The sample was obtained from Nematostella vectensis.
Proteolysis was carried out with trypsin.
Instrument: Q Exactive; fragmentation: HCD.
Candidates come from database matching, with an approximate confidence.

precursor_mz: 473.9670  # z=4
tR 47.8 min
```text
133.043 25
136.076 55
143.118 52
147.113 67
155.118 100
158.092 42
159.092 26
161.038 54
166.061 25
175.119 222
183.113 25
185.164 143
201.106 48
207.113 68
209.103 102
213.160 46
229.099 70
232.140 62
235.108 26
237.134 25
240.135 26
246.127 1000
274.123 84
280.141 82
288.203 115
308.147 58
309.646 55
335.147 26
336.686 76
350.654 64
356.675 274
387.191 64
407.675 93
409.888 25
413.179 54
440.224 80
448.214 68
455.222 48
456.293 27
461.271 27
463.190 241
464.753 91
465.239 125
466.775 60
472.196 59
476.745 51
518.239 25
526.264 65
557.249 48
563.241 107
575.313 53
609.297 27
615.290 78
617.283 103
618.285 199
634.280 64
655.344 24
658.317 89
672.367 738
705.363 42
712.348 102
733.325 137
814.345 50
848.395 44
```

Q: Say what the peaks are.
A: 463.19: y9-H2O²⁺, 175.12: y1, 563.24: y5, 209.10: b2, 407.68: y8²⁺, 280.14: b3, 448.21: y4, 350.65: y6²⁺, 232.14: y2, 472.20: y9²⁺, 814.35: y8, 557.25: y11²⁺, 158.09: y1-NH3, 609.30: b6

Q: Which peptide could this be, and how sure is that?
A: AHALTDGNGLEGGHDSEGR [firm, 99%]

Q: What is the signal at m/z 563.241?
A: The signal at m/z 563.241 is annotated y5: the last 5 residues (DSEGR), charge 1+.

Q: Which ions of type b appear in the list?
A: b2, b3 and b6.